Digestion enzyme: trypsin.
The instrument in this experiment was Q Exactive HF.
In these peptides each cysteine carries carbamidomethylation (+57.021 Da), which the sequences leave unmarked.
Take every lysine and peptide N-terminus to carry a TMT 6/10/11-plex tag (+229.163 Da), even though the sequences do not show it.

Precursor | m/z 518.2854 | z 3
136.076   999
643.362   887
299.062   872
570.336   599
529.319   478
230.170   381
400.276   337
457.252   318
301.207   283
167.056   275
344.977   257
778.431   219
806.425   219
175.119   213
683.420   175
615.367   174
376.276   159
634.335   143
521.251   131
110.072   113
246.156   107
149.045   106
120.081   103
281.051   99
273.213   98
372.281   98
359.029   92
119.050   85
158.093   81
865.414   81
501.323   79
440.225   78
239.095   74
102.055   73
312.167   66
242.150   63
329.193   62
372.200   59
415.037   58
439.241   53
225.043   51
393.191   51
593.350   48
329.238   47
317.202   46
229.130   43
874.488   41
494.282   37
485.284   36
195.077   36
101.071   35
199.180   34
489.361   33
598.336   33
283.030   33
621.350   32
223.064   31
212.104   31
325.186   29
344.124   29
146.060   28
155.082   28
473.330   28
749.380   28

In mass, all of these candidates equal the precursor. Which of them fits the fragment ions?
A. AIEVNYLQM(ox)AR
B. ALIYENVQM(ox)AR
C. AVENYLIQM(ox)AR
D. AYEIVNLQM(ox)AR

C. b and y ions matched to peaks: 6 for A, 5 for B, 10 for C and 6 for D.

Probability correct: 0.99
Peak labels:
mz,ion
101.071,Imm-Q
102.055,Imm-E
136.076,Imm-Y
158.093,y1-17
175.119,y1
229.130,y2-17
230.170,intact tag
242.150,int. IQ
246.156,y2
273.213,a1
301.207,b1
329.193,y3-64
372.281,a2
393.191,y3
400.276,b2
457.252,y4-64
501.323,a3
521.251,y4
529.319,b3
570.336,y5-64
615.367,a4
634.335,y5
643.362,b4
683.420,y6-64
778.431,a5
806.425,b5